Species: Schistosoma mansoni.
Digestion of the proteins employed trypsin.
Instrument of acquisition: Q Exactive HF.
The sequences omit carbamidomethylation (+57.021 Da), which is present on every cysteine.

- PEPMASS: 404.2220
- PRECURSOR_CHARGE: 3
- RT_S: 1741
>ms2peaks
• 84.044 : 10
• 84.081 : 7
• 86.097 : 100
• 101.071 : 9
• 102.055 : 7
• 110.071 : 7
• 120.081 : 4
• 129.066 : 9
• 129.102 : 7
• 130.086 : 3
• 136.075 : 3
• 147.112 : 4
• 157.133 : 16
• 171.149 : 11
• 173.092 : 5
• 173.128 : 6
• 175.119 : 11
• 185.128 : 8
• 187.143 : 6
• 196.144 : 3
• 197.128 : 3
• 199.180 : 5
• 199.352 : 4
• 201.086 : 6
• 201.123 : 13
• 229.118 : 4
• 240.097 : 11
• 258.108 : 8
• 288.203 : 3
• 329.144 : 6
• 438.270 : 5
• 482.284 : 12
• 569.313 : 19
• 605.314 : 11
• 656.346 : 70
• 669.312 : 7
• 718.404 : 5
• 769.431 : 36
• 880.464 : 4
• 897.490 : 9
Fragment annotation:
84.044: immonium E-H2O
86.097: immonium L/I
101.071: immonium Q
102.055: immonium E
110.071: immonium H
157.133: a2
173.092: int AE-CO
173.128: int IS-CO
175.119: y1
185.128: b2
201.086: int AE
201.123: int IS
240.097: int EQ-H2O
258.108: int EQ
288.203: y2
329.144: int AEQ
482.284: y4
569.313: y5
656.346: y6
769.431: y7
880.464: y8-NH3
897.490: y8
Peptide: LAEQISSGHIR, probability 0.99
Molecular formula: C51H87N17O17; Calculated monoisotopic mass: 1209.6466 Da; Mass error: -2.0 ppm; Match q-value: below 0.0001